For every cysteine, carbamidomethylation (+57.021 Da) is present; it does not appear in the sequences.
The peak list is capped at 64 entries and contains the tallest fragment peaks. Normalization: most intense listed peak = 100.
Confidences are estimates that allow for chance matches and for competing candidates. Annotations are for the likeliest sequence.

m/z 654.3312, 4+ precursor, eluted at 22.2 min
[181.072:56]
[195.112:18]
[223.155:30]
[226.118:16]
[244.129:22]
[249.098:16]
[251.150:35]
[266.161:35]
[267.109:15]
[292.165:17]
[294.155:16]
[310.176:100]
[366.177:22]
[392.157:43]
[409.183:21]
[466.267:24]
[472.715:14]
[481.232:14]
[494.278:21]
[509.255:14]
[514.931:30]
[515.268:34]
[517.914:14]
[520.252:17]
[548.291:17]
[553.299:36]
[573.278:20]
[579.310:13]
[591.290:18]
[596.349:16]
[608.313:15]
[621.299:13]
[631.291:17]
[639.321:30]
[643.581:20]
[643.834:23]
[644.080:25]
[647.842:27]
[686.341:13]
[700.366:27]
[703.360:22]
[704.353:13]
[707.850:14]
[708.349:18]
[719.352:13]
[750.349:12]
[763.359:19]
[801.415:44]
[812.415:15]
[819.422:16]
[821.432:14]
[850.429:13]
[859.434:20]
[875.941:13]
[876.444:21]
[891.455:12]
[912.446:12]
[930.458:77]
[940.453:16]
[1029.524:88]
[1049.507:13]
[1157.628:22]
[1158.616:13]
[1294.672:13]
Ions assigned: 310.176: y2+, 1029.524: y9+, 930.458: y8+, 181.072: b1+, 801.415: y7+, 553.299: y5+, 266.161: a2+, 515.268: y9++, 700.366: y6+, 647.842: y11++, 466.267: y4+, 703.360: y12-H2O++, 1157.628: y10+, 366.177: VEH internal, 244.129: DK internal, 409.183: b3+, 876.444: y15++ isotope, 591.290: b5-NH3+, 292.165: y2-H2O+, 520.252: b4-NH3+, 249.098: EH-H2O internal, 294.155: b2+, 608.313: b5+, 267.109: EH internal, 481.232: b8-NH3++, 1294.672: y11+, 579.310: y10++, 875.941: y15++, 719.352: b6-NH3+, 912.446: y8-H2O+
Best match: [Carbamyl]-HLDKAQQNNVEHKVETFSGVYK, probability 0.99
Modified residues: carbamylation on the N-terminus
Intensity explained: 58%
Bond coverage: 14 of 21
Precursor neutral mass: 2613.296 Da
Order not fixed by the main ion series: K4-A5, N8-E11, G19-V20, Y21-K22

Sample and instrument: Sample from Homo sapiens. Experimental condition: material: lung tissue; clinical group: lung squamous cell carcinoma tumor; method: label-free LC-MS/MS, Q Exactive, basic reversed-phase fractionation; fraction: bRPLC fraction 04. Peptide fragmentation: HCD.